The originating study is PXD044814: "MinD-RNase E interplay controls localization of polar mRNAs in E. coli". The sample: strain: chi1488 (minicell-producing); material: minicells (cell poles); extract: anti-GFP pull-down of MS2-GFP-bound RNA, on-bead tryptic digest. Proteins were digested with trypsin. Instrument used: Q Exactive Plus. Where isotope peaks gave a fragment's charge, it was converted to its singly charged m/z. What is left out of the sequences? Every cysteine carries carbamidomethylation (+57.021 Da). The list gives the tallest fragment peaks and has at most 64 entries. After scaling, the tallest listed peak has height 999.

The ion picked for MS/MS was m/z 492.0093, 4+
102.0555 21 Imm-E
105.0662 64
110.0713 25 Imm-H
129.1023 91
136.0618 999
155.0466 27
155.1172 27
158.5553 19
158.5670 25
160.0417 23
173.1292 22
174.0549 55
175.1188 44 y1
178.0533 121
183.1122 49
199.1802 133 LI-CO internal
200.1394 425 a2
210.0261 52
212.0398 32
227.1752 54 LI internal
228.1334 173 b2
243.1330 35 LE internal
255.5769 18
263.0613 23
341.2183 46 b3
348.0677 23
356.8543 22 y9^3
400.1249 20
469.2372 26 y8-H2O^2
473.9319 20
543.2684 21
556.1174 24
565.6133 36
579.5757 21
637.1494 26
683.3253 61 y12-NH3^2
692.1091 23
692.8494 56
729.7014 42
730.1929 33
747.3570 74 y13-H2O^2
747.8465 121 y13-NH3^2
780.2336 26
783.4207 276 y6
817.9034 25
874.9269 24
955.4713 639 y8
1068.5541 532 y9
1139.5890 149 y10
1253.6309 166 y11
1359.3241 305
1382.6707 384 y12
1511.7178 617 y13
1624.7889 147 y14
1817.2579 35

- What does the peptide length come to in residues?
  A total of 17 residues.

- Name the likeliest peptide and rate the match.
  NLILEENALGDHSRVER
Confidence in the match: very high, 99%

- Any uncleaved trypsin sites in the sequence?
  n = 1; after R14.